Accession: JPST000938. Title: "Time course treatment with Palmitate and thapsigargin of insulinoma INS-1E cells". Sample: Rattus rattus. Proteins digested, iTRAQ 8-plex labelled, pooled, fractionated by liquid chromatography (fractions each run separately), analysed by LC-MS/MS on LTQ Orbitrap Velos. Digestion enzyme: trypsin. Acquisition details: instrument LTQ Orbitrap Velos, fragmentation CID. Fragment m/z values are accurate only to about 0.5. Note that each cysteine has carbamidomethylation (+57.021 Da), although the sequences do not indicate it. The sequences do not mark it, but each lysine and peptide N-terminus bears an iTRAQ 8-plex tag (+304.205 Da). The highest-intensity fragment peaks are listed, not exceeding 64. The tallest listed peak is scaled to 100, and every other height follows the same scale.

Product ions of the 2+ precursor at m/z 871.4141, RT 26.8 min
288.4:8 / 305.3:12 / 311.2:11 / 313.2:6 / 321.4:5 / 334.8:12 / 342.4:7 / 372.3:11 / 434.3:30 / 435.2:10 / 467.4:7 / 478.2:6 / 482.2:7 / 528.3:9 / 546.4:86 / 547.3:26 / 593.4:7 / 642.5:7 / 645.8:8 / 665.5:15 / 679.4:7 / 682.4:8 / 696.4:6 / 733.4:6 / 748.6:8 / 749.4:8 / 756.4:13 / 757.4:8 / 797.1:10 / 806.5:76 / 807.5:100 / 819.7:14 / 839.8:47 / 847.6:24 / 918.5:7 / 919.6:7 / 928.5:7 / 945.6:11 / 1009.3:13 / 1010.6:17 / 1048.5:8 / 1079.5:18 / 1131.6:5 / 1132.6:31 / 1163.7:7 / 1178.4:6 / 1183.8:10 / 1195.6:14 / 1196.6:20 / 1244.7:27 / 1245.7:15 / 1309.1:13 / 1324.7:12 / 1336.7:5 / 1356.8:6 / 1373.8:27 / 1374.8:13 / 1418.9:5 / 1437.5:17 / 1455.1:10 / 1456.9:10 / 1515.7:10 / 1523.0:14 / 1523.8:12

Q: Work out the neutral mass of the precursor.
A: It is 1740.814 Da, since (m/z − 1.00728) × 2 gives that value.

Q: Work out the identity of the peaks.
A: 288.4: y2 +LR, 546.4: y4 +EE, 748.6: y6 +SD, 1009.3: y8 +NM[Oxidation], 1195.6: y10 +GE, 434.3: b1 +E, 733.4: b4 +LGE, 847.6: b5 +N, 1196.6: b8 +M[Oxidation]SD, 528.3: y4-H2O, 1437.5: b10-NH3, 435.2: b1 M+1

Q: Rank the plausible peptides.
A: ELGENM[Oxidation]SDEELR (0.99)

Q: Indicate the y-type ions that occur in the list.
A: y2, y4, y6, y8 and y10.

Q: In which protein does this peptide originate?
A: Centrin 3 (Cetn3, M0RCW6, Rattus norvegicus), residues 249 to 260.